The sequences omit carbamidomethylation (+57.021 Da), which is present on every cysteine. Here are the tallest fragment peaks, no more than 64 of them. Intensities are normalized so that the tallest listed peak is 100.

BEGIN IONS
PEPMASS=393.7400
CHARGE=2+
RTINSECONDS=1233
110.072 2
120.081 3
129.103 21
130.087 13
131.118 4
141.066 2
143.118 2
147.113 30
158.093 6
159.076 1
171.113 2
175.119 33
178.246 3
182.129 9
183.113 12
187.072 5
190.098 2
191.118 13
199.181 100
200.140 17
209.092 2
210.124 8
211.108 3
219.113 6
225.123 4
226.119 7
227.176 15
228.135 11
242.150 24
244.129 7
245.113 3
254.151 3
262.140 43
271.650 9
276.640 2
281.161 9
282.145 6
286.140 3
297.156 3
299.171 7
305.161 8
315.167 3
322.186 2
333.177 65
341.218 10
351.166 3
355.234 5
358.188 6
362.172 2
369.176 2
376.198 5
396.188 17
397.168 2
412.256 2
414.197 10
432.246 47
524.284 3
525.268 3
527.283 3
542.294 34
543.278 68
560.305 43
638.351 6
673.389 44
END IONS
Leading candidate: LLQVADK
Probability: 99%
PTMs: none
Elemental formula: C35H63N9O11
Error: +0.9 ppm
Intensity explained: 76%
Neutral mass: 785.465 Da
Fragment assignments: 199.181 a2, 543.278 y5-NH3, 333.177 y3, 432.246 y4, 673.389 y6, 262.140 y2, 560.305 y5, 542.294 y5-H2O, 147.113 y1, 242.150 internal LQ, 129.103 y1-H2O, 200.140 internal QV-CO, 227.176 b2, 130.087 y1-NH3, 228.135 internal QV, 414.197 internal QVAD, 341.218 internal LQV, 271.650 y5-H2O^2, 244.129 y2-H2O, 299.171 internal QVA, 187.072 internal AD, 355.234 b3, 315.167 y3-H2O, 286.140 internal VAD, 245.113 y2-NH3, 171.113 internal VA, 412.256 internal LQVA, 143.118 internal VA-CO, 159.076 internal AD-CO

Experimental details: The origin of the sample is Moorella thermoacetica ATCC 39073. Recorded for this sample: strain: ATCC 39073. Proteins were subjected to digestion with trypsin. MS2 spectra: HCD, acquired on Orbitrap Fusion Lumos.